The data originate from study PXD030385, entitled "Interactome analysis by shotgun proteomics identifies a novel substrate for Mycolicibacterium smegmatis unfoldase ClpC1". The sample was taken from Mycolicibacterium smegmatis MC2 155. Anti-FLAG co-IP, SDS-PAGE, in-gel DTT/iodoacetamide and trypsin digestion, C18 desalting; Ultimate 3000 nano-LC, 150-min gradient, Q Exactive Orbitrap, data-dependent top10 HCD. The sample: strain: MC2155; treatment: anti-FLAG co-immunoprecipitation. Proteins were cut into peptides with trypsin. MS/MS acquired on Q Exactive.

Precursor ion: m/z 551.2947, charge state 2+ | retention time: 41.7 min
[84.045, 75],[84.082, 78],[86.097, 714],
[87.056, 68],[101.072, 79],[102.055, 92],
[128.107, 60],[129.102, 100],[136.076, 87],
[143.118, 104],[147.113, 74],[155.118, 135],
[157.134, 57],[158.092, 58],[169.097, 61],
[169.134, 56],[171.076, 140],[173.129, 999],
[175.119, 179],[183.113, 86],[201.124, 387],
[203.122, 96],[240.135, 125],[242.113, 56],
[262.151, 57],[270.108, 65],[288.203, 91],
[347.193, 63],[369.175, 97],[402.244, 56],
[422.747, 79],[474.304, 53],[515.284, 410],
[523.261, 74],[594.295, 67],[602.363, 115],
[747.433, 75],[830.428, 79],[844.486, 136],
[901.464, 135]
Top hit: SIASEVPAAEK
Confidence: 0.65
Also possible: SIASDIPAAEK - 0.30
The evidence is split between these peptides.
Measured neutral mass: 1100.575 Da
Fragment annotation for the first candidate: immonium E-H2O (84.045) | immonium K-NH3 (84.082) | immonium L/I (86.097) | immonium E (102.055) | y1-H2O+ (129.102) | y1+ (147.113) | internal PA (169.097) | a2+ (173.129) | b2-H2O+ (183.113) | b2+ (201.124) | internal PAA (240.135) | y3+ (347.193) | internal PAAE (369.175) | y5+ (515.284) | y8+ (830.428) | y9+ (901.464)